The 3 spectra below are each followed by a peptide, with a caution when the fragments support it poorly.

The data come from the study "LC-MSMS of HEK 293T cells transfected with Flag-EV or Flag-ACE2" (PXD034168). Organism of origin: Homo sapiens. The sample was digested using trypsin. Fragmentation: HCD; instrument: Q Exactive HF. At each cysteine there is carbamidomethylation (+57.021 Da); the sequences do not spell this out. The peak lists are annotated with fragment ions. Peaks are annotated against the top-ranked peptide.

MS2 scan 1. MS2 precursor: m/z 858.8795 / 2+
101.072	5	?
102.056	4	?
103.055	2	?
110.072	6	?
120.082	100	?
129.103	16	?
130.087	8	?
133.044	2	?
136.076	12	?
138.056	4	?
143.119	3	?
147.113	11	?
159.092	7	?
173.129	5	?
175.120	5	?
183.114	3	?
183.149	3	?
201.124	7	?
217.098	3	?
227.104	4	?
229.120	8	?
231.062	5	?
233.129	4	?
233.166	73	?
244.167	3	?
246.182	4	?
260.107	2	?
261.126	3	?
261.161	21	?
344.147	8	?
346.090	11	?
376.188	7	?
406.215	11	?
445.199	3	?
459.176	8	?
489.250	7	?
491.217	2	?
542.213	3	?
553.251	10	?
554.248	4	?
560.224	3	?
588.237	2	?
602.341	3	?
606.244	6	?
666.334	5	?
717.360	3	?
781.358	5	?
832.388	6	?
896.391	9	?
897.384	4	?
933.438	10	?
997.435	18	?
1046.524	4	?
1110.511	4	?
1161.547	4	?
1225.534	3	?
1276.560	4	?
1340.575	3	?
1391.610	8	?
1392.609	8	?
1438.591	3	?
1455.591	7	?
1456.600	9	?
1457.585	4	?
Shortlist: no reliable match

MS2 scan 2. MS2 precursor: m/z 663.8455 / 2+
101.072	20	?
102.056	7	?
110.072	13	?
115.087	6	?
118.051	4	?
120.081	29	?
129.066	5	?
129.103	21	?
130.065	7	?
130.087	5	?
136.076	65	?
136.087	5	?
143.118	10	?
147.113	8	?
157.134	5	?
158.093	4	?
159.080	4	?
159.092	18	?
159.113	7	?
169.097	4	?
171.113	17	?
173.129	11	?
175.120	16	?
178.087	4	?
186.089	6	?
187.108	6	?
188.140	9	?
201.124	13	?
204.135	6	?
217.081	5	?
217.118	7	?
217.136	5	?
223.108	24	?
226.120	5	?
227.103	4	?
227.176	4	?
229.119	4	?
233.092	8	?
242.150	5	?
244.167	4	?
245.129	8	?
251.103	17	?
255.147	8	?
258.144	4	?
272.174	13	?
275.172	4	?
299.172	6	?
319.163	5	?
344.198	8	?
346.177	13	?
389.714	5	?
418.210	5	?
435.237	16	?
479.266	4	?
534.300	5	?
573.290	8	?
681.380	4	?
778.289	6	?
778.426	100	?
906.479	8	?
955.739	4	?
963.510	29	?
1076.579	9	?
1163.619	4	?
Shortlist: no reliable match

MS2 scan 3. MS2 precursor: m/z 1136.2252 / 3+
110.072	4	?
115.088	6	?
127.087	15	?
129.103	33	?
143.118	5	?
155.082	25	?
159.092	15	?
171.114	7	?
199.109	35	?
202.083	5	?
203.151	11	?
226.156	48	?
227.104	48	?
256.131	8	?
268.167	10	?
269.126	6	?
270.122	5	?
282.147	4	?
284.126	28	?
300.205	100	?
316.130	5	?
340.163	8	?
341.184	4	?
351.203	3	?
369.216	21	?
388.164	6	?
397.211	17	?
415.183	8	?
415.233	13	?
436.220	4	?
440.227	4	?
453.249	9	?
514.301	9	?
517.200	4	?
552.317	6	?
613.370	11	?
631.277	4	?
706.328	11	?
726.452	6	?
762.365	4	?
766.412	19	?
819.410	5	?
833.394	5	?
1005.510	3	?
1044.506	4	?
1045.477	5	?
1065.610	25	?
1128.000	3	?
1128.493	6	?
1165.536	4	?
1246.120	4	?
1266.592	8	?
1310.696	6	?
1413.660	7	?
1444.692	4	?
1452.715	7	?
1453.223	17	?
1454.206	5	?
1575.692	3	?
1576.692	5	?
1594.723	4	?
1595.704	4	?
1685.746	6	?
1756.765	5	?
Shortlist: no confident match